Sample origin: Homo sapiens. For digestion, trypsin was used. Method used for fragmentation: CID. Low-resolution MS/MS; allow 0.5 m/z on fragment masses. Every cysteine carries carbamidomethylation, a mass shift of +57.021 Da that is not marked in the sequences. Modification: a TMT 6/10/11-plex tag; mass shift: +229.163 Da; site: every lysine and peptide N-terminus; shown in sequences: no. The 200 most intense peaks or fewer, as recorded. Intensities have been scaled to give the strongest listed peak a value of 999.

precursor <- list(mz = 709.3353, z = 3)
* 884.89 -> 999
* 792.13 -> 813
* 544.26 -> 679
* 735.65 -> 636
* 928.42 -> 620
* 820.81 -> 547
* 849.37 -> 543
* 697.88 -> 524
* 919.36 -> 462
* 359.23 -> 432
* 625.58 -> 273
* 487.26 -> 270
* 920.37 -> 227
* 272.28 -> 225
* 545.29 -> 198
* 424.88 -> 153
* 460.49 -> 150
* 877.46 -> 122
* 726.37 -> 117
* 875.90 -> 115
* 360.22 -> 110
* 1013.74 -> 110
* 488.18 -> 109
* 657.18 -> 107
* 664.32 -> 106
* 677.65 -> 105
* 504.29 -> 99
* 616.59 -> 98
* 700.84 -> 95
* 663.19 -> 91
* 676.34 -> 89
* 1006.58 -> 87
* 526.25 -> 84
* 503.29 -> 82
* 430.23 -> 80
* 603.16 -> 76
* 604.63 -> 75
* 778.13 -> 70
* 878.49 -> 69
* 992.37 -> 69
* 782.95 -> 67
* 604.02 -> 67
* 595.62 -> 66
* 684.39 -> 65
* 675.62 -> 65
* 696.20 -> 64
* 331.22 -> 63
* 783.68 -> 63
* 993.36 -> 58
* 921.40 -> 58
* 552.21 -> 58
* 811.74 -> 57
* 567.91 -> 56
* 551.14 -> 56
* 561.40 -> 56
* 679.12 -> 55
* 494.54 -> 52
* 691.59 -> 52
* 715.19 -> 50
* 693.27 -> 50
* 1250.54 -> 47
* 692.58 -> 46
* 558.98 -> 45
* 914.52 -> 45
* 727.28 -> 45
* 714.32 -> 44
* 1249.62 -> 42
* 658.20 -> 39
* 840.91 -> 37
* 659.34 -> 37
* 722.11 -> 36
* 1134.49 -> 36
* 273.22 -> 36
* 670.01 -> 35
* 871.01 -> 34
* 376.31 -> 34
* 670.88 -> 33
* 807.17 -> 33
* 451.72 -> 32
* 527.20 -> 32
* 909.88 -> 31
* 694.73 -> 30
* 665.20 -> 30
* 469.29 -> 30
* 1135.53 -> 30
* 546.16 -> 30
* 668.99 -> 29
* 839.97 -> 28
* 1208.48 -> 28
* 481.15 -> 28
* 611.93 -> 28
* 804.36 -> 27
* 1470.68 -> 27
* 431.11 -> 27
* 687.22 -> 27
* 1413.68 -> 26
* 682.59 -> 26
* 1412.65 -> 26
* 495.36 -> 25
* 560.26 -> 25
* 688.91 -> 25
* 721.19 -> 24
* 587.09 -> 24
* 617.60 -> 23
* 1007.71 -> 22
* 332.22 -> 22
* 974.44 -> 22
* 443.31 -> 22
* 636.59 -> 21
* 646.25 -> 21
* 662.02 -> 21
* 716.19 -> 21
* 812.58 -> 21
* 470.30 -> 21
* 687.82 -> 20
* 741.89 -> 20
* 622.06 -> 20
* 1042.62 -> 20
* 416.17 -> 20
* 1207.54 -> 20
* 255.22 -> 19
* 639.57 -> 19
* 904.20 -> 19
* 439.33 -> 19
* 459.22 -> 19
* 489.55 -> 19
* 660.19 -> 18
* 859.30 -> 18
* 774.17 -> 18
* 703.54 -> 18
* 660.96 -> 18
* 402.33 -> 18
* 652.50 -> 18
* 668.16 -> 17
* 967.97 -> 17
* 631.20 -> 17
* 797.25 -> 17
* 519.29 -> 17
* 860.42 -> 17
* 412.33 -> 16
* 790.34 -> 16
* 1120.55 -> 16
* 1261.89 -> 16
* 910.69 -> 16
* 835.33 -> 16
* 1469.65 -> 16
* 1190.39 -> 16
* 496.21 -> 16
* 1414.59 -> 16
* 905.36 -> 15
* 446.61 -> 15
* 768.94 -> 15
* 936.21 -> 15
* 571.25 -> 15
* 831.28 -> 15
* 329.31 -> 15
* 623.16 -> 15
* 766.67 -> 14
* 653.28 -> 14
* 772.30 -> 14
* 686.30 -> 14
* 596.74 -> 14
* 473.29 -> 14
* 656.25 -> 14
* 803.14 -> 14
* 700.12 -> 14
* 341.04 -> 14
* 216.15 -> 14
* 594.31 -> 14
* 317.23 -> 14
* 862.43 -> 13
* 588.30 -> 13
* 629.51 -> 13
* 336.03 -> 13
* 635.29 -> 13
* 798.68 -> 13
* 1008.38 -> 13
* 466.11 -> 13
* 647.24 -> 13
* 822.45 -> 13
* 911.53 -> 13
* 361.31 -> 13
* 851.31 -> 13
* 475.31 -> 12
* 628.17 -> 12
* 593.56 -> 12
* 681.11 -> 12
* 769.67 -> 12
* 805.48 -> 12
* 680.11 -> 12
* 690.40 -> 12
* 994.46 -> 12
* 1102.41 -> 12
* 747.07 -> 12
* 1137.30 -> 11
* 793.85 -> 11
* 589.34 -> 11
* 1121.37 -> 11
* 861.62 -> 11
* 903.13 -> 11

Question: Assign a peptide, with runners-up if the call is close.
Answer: SWCQGASQDYGLGGASPR (confidence 0.99)

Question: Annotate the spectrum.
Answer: 272.28: y2; 359.23: y3; 360.22: y3 isotope; 424.88: b5++; 430.23: y4; 431.11: y4 isotope; 460.49: b6++; 469.29: y5-H2O; 487.26: y5; 488.18: y5 isotope; 503.29: b2; 526.25: y6-H2O; 527.20: y6-H2O isotope; 544.26: y6; 545.29: y6 isotope; 625.58: b9++; 663.19: b3; 697.88: b10-H2O++; 714.32: y8; 726.37: b11-H2O++; 735.65: b11++; 792.13: b12++; 820.81: b13++; 849.37: b14++; 875.90: b15-H2O++ or b15-NH3++; 877.46: y9; 878.49: y9 isotope; 884.89: b15++; 919.36: b6; 920.37: b6 isotope; 1006.58: b7; 1007.71: b7 isotope; 1134.49: b8; 1135.53: b8 isotope; 1249.62: b9; 1412.65: b10; 1413.68: b10 isotope

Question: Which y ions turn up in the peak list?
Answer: y2, y3, y4, y5, y6, y8 and y9.

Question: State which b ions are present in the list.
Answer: b2, b3, b5, b6, b7, b8, b9, b10, b11, b12, b13, b14 and b15.

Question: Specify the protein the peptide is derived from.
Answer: 182 kDa tankyrase-1-binding protein (TNKS1BP1, Q9C0C2), residues 747 to 764.